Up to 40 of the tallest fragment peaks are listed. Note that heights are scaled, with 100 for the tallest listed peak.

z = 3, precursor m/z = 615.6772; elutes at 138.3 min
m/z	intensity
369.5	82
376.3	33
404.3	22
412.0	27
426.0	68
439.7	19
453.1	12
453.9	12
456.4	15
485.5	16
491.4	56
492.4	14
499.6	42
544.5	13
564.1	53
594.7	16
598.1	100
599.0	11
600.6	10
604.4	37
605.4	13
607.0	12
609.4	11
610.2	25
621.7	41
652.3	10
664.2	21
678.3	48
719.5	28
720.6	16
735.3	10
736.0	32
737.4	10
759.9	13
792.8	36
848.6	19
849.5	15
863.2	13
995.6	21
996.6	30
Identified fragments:
y1 376.3
y2 491.4
y3 604.4
y4 719.5
y5 848.6
y6 995.6
b3 609.4
b4 737.4
b4++ 369.5
b5++ 426.0
b6++ 499.6
b7++ 564.1
b8++ 621.7
b9++ 678.3
y2 iso1 492.4
y3 iso1 605.4
y4 iso1 720.6
Potential peptides:
1. (tmt)-EIHQIFEDLDK(tmt), 99%
Mods: a TMT 6/10/11-plex tag on the N-terminus and a TMT 6/10/11-plex tag on K11
Theoretical neutral mass: 1844.0086 Da
Protein: Ribosomal protein S6 kinase delta-1 (RPS6KC1, Q96S38)
Position in protein: 881-891
Taxon: Homo sapiens
Observed mass: 1844.010 Da
Order not shown by the fragments: E1-H3

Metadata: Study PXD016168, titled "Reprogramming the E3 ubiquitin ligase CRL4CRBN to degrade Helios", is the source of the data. Sample source (organism): Homo sapiens. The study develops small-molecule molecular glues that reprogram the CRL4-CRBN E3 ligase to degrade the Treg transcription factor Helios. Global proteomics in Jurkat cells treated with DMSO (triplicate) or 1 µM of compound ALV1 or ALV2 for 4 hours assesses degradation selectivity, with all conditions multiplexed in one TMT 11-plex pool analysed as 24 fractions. Recorded for this sample: run type: fraction series; strain: Jurkat; material: cells; health: T-cell acute lymphoblastic leukemia cell line; time: 4 hours; tmt channels: vehicle (DMSO) x3, ALV1 1 µM, ALV2 1 µM; fraction: 14. Proteolysis was carried out with trypsin. Acquisition details: instrument Orbitrap Fusion Lumos, fragmentation CID. MS2 resolution: low (0.5 m/z tolerance).